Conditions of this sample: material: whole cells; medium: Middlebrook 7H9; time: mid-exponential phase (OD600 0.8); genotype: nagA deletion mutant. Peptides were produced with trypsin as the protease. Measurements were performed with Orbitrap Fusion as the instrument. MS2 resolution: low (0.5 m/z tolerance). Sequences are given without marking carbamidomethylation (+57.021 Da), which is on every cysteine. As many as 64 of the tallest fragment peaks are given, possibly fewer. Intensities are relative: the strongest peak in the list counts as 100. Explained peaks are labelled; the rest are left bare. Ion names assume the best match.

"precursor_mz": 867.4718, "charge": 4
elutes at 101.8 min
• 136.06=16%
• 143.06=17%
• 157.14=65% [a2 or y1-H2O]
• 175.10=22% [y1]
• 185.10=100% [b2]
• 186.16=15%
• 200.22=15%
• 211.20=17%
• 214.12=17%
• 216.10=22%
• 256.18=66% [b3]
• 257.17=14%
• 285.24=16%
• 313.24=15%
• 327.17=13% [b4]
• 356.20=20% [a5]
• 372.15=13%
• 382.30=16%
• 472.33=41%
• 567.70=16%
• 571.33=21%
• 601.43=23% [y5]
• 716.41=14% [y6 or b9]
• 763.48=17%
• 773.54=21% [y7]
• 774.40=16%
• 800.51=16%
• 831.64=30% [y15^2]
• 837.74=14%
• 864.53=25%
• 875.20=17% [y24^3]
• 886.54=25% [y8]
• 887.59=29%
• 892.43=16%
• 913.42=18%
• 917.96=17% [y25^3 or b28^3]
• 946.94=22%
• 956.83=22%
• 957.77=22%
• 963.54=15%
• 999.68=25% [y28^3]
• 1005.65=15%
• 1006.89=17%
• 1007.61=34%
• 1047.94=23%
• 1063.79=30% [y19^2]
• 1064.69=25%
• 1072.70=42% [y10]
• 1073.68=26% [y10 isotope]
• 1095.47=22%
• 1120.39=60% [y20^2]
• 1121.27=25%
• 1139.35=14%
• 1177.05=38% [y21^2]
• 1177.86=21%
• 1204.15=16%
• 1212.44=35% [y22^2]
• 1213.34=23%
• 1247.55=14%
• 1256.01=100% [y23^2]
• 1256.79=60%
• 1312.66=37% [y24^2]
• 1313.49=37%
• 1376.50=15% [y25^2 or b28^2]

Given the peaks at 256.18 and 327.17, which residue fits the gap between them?
Observed 70.99, residue mass 71.04, matched to alanine (A).

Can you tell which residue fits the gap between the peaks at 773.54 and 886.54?
The interval measures 113.00 and matches leucine or isoleucine (L/I), residue mass 113.08.

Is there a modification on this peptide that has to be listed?
No, none.

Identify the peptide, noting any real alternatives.
LAAAGSSASQLSALLLTHLHSDHIADLGDVIITR (99%)

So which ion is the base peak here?
The peak at m/z 185.10 belongs to b2, i.e. the first 2 residues (LA), charge 1+.

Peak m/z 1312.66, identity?
The m/z 1312.66 peak is y24^2, meaning the last 24 residues (LSALLLTHLHSDHIADLGDVIITR), charge 2+.

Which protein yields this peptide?
Ribonuclease Z (rnz, A0R0Z8), residues 44 to 77.

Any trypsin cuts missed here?
Zero missed sites.